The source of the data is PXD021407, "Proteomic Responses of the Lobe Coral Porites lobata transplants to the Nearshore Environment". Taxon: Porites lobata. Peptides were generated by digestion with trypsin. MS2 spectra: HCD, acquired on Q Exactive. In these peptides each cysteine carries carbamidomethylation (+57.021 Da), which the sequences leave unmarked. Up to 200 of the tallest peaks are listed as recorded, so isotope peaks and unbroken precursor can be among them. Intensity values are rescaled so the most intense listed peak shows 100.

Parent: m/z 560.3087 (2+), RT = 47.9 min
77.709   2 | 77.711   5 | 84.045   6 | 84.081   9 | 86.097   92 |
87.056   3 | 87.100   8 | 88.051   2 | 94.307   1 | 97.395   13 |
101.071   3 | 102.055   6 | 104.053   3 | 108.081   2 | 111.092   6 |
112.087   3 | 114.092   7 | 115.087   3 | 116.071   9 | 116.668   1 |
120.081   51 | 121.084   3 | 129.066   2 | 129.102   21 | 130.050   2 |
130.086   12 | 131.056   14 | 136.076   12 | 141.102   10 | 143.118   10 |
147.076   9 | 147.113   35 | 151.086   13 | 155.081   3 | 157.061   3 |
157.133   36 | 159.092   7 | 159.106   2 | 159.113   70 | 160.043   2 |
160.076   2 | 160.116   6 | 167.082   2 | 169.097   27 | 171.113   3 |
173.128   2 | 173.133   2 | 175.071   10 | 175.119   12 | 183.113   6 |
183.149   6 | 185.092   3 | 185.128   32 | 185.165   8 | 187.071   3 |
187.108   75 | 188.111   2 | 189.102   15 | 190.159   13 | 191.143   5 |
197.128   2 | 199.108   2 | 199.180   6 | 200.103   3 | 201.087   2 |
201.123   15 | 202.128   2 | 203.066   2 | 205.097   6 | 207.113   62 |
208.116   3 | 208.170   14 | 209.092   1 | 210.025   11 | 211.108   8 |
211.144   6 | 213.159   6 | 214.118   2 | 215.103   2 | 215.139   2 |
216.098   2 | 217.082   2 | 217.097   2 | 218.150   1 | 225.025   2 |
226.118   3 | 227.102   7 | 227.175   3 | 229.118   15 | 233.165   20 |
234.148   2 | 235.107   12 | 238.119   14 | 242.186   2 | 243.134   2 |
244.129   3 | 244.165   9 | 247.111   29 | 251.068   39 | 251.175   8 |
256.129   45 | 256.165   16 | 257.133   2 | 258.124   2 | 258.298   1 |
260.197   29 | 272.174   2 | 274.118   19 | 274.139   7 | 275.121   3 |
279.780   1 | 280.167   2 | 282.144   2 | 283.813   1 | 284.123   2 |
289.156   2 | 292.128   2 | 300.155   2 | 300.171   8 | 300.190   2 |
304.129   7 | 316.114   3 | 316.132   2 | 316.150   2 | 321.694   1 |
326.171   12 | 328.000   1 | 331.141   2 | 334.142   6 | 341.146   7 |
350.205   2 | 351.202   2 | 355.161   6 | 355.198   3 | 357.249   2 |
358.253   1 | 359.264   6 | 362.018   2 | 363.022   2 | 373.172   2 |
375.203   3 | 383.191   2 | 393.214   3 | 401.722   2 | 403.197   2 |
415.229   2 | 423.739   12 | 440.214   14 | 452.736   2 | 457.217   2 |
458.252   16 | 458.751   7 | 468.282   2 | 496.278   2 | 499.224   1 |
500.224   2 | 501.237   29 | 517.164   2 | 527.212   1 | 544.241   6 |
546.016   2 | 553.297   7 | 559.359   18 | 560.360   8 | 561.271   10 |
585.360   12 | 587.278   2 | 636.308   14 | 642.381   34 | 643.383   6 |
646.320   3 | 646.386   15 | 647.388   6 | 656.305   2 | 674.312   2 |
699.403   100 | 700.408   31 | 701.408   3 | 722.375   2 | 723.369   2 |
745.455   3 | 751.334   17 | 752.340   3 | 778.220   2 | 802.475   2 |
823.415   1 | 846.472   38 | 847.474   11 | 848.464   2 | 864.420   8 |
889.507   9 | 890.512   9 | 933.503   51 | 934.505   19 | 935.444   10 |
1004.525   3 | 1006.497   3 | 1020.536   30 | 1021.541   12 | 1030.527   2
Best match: VSSFGGPEVLK 99%
Mods: none
Precursor error: +5.1 ppm
Matched intensity: 59%
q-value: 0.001
From protein: Enoyl reductase (ER) domain-containing protein (PLOB_00000960, A0ABN8N3Y8)
Residues: 6-16
Observed mass: 1118.603 Da
Peak assignments: immonium E-H2O 84.045 | immonium K-NH3 84.081 | immonium L/I 86.097 | immonium L/I+i 87.100 | immonium E 102.055 | immonium F 120.081 | immonium F+i 121.084 | y1-H2O 129.102 | y1-NH3 130.086 | internal-SS-CO 147.076 | y1 147.113 | internal-GP 155.081 | internal-SS-H2O 157.061 | a2 159.113 | a2+i 160.116 | b2-H2O 169.097 | internal-SS 175.071 | internal-VL-CO 185.165 | b2 187.108 | b2+i 188.111 | internal-PE-CO 199.108 | internal-EV-CO 201.123 | internal-EV-CO+i 202.128 | internal-FG 205.097 | internal-SF-CO 207.113 | internal-SF-CO+i 208.116 | internal-PE-H2O 209.092 | internal-EV-H2O 211.108 | internal-VL 213.159 | internal-SF-H2O 217.097 | internal-PE 227.102 | internal-EV 229.118 | internal-SF 235.107 | y2-H2O 242.186 | b3-H2O 256.129 | b3-H2O+i 257.133 | y2 260.197 | internal-SFG-H2O 274.118 | b3 274.139 | internal-SFG-H2O+i 275.121 | internal-GPE 284.123 | internal-SFG 292.128 | y6^2 321.694 | internal-PEV 326.171 | internal-GGPE 341.146 | y7^2 350.205 | y3 359.264 | internal-GPEV 383.191 | b4-H2O 403.197 | y8-NH3^2 415.229 | y8^2 423.739 | y9-H2O^2 458.252 | y9-H2O^2+i 458.751 | y5 585.360 | y6 642.381 | y6+i 643.383 | y7 699.403 | y7+i 700.408 | y7+2i 701.408 | y8 846.472 | y8+i 847.474 | y9 933.503 | y9+i 934.505 | y10 1020.536 | y10+i 1021.541